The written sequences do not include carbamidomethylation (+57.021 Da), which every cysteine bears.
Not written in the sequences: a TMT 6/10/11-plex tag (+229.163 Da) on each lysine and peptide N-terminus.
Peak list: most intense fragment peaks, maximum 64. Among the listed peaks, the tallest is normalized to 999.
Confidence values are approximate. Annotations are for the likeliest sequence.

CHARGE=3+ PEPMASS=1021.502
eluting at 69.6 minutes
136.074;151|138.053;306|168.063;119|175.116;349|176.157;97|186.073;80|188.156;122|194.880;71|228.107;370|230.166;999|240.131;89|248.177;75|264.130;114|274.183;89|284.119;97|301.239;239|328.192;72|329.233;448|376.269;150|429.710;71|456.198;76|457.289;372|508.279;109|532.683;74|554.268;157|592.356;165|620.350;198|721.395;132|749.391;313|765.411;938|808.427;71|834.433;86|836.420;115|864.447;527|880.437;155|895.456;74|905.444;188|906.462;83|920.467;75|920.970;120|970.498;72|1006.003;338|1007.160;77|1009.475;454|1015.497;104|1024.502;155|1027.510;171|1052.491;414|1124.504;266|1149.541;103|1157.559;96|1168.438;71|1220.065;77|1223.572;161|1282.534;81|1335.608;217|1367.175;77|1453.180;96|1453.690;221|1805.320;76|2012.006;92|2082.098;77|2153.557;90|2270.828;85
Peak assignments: 230.166 (tag ion); 765.411 (y7); 864.447 (y13²⁺); 1009.475 (y9); 329.233 (b1); 1052.491 (b7); 457.289 (b2); 175.116 (y1); 1006.003 (y16²⁺); 749.391 (b4); 1124.504 (y10); 301.239 (a1); 1335.608 (b10); 620.350 (b3); 905.444 (b6-H2O); 1027.510 (b14²⁺); 592.356 (a3); 1223.572 (y11); 880.437 (y8); 1024.502 (a7); 136.074 (Imm-Y); 721.395 (a4); 920.970 (b12²⁺ iso1); 836.420 (b5); 508.279 (y4); 1015.497 (prec-H2O³⁺); 1149.541 (b8); 284.119 (int(PAD)); 1157.559 (y19²⁺); 274.183 (y2); 1220.065 (b18-NH3²⁺); 920.467 (b12²⁺); 328.192 (y3-NH3); 808.427 (a5)
Leading candidate: VQYESSEPADFKVDEDGTVYAVR
Confidence: 99%
Mods: only the fixed ones | Molecular formula: C130[13C]8H210N30[15N]2O46 | Monoisotopic mass: 3061.5286 Da | Taxon: Mus musculus | Observed mass: 3061.484 Da

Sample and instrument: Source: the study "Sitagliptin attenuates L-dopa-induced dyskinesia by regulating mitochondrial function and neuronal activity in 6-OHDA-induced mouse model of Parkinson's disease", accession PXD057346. Taxonomy: Mus musculus. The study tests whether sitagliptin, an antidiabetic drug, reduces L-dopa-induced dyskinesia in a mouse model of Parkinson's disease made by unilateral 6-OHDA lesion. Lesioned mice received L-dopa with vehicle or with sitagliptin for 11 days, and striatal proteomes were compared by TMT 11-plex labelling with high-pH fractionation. Conditions of this sample: run type: fraction series; material: striatum; mixed conditions: vehicle + L-dopa and sitagliptin + L-dopa; fraction: fraction 03. Protease: trypsin. Acquisition: HCD on Orbitrap Exploris 240.